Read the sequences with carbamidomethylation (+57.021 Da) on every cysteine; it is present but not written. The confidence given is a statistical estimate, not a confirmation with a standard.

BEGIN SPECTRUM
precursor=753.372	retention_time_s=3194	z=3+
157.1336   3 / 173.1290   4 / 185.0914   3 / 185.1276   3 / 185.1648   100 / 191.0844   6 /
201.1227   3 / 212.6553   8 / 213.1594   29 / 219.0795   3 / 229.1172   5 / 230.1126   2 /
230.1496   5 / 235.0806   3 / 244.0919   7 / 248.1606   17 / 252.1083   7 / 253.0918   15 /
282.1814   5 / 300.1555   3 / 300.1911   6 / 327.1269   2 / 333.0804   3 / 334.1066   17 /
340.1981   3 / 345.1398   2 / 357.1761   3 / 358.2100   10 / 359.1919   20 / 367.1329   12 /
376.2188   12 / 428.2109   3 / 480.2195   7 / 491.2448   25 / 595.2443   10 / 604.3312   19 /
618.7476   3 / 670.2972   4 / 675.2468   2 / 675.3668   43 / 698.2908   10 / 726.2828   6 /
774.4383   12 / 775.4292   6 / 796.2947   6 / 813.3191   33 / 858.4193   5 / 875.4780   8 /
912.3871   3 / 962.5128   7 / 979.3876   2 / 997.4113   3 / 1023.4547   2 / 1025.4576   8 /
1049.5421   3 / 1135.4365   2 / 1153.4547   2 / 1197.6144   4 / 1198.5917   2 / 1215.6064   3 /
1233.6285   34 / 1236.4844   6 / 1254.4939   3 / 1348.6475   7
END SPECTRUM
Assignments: 248.16 y2, 376.22 y3, 491.24 y4, 604.33 y5, 675.37 y6, 774.44 y7, 875.48 y8, 962.51 y9, 1049.54 y10, 213.16 b2, 300.19 b3, 230.15 y2-H2O, 358.21 y3-H2O, 359.19 y3-NH3, 282.18 b3-H2O, 1023.45 b9-H2O, 185.16 a2, 157.13 internal-AL-CO, 173.13 internal-TV-CO, 185.13 internal-AL, 201.12 internal-TV, 229.12 internal-DL, 230.11 internal-QT, 244.09 internal-DQ, 252.11 internal-NH, 253.09 internal-HD, 300.16 internal-ALD, 327.13 internal-DQT-H2O, 345.14 internal-DQT, 357.18 internal-LDQ, 367.13 internal-NHD, 428.21 internal-ALDQ, 480.22 internal-DLNH
What it could be:
1. LVSM[Oxidation]DLNHDPASSTVALDQTK | 65%
2. LVSMDLNHDP[Oxidation]ASSTVALDQTK | 35%
Source protein: Glyceraldehyde-3-phosphate dehydrogenase (SAMN04488557_0847, A0A1I7MZG2)
Neutral mass: 2257.094 Da

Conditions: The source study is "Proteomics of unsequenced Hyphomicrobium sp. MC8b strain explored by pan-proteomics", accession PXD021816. Derived from Hyphomicrobium sp. MC8b. The peptides come from proteins digested with trypsin. Measurements were performed with Q Exactive HF as the instrument.